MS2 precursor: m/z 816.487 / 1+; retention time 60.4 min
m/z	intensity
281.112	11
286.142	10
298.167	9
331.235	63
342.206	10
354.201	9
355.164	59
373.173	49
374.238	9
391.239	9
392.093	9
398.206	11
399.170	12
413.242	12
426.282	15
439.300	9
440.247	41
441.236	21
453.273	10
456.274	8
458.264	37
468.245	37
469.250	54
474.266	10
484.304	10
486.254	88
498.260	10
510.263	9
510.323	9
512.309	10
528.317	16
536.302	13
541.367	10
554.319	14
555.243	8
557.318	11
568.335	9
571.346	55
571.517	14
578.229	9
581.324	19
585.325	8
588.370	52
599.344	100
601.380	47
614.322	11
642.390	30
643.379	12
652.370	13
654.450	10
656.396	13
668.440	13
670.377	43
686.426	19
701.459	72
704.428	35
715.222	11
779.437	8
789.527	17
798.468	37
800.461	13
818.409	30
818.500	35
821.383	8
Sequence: DLGSLLAK - 0.99
Explained intensity: 52%; Precursor neutral mass: 815.480 Da; Residues whose order the peaks leave open: none
Assigned peaks: b3 = 286.142, y3 = 331.235, b4-H2O = 355.164, b4 = 373.173, a5 = 458.264, b5-H2O = 468.245, b5 = 486.254, y6-NH3 = 571.346, b6-H2O = 581.324, y6 = 588.370, b6 = 599.344, a7 = 642.390, b7-H2O = 652.370, b7 = 670.377, y7 = 701.459, p-H2O = 798.468

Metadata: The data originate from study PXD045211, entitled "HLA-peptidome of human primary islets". The sample was prepared from Homo sapiens. Enzyme: none (no digestion step). Note that the instrument was timsTOF SCP.